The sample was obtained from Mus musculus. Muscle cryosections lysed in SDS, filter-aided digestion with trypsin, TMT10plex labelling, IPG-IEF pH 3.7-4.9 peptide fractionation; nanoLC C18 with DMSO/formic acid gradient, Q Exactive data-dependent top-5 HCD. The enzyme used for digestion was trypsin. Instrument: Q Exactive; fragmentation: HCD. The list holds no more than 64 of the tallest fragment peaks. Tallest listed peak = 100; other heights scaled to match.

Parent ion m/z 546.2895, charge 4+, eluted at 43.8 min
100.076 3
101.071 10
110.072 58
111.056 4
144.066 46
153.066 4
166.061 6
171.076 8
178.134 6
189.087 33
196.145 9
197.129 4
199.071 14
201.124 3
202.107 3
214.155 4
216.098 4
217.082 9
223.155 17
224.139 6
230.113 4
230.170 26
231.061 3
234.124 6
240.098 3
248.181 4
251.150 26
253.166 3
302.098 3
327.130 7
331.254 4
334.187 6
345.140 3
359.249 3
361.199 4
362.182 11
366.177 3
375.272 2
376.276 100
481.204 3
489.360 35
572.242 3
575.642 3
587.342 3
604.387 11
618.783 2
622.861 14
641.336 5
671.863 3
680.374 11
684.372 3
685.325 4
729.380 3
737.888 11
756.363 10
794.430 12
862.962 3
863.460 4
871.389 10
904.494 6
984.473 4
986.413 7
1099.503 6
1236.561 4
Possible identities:
  DTQLHLDDALRGQDDLK(tmt), probability 99%
Formula: C89[13C]4H153N26[15N]O33 | Calculated mass: 2181.1229 Da | Explained intensity: 68% | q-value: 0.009
Fragment assignments:
376.276: y1
489.360: y2
604.387: y3
904.494: y6
587.342: y8^2
622.861: y9^2
680.374: y10^2
737.888: y11^2
794.430: y12^2
862.962: y13^2
575.642: y13^3
217.082: b2
345.140: b3
359.249: y1-NH3
671.863: y10-NH3^2
729.380: y11-NH3^2
199.071: b2-H2O
327.130: b3-H2O
189.087: a2
223.155: int LH-CO
230.113: int TQ
231.061: int DD
251.150: int LH
302.098: int DDA
366.177: int HLD
481.204: int HLDD
101.071: immonium Q
110.072: immonium H
230.170: whole tag
863.460: y13^2 13C